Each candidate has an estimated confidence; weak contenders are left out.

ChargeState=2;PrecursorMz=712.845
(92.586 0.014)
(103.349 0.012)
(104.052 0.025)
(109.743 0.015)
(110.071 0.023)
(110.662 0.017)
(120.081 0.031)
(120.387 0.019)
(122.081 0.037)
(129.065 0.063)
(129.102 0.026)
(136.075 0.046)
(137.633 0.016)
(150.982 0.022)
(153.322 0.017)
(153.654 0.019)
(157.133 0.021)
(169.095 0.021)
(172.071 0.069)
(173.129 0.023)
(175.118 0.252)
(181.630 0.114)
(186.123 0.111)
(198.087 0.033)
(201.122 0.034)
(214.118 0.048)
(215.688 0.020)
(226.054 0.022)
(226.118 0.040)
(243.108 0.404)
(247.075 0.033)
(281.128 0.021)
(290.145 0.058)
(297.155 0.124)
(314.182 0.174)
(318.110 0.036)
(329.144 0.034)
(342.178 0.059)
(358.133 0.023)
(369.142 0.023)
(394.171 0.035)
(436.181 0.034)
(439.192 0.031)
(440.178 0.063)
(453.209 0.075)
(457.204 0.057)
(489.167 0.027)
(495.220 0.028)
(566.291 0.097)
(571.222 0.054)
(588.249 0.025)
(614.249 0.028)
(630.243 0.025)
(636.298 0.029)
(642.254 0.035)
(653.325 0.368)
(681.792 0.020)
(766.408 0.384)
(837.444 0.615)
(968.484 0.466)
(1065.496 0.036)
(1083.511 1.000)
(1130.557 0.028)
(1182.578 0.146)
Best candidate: AGNVDMALSLYDR, probability 0.99
Mods: none; Explained intensity: 84%; Backbone bonds with an ion: 11 of 12; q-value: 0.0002; Precursor neutral mass: 1423.675 Da; Order not fixed by the main ion series: A1-G2
Interpreted peaks: {"imm M": 104.052, "b2": 129.065, "imm Y": 136.075, "int. GN": 172.071, "int. LS-CO": 173.129, "y1": 175.118, "int. NV-CO": 186.123, "int. LS": 201.122, "int. NV": 214.118, "b3": 243.108, "int. DM": 247.075, "y2": 290.145, "a4": 314.182, "int. DMA": 318.110, "int. NVD": 329.144, "b4": 342.178, "y3-NH3": 436.181, "b5-H2O": 439.192, "b5-NH3": 440.178, "y3": 453.209, "b5": 457.204, "y4": 566.291, "b6-NH3": 571.222, "b6": 588.249, "y5-NH3": 636.298, "b7-NH3": 642.254, "y5": 653.325, "y6": 766.408, "y7": 837.444, "y8": 968.484, "y9-H2O": 1065.496, "y9": 1083.511, "y10": 1182.578}

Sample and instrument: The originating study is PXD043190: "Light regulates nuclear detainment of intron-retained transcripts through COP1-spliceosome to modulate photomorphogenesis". Origin (species): Arabidopsis thaliana. Sample conditions: genotype: DCS3 overexpression (HA tag); treatment: immunoprecipitation bait DCS3 (HA tag). The protease used was trypsin. For these measurements the instrument was Orbitrap Fusion and fragmentation was done by HCD.